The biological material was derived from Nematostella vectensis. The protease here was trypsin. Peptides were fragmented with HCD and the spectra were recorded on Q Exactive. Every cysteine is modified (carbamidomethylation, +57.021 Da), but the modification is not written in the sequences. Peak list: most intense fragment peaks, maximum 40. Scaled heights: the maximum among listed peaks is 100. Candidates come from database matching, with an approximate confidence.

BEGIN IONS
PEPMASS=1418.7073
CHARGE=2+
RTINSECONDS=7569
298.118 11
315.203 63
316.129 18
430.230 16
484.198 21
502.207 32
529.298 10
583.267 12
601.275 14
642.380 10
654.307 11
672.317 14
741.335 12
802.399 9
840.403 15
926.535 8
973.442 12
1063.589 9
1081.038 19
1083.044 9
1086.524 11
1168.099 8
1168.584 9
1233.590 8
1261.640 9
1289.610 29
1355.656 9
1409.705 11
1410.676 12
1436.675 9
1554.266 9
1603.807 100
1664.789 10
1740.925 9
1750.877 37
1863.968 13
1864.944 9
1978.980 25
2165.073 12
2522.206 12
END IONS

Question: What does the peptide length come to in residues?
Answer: 25 residues in total.

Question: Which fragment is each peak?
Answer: y3 +PAK at 315.20 | y4 +D at 430.23 | y5 +V at 529.30 | y6 +I at 642.38 | y9 +ANV at 926.54 | y10 +H at 1063.59 | y15 at 1603.81 | y15++ at 802.40 | y16 +F at 1750.88 | y17 +L at 1863.97 | y18 +D at 1978.98 | y20 +SV at 2165.07 | y20++ at 1083.04 | y22++ +VA at 1168.10 | b2 +EW at 316.13 | b3 +W at 502.21 | b4 +V at 601.28 | b5 +A at 672.32 | b8 +SVD at 973.44 | b9 +L at 1086.52 | b10 +F at 1233.59 | b22 at 2522.21 | b2-H2O at 298.12 | b3-H2O at 484.20 | b4-H2O at 583.27 | b5-H2O at 654.31 | b6-H2O at 741.34 | b7-H2O at 840.40 | precursor-H2O++ at 1409.71

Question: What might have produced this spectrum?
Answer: EWWVASVDLFPNEEAHANVIVDPAK [confident]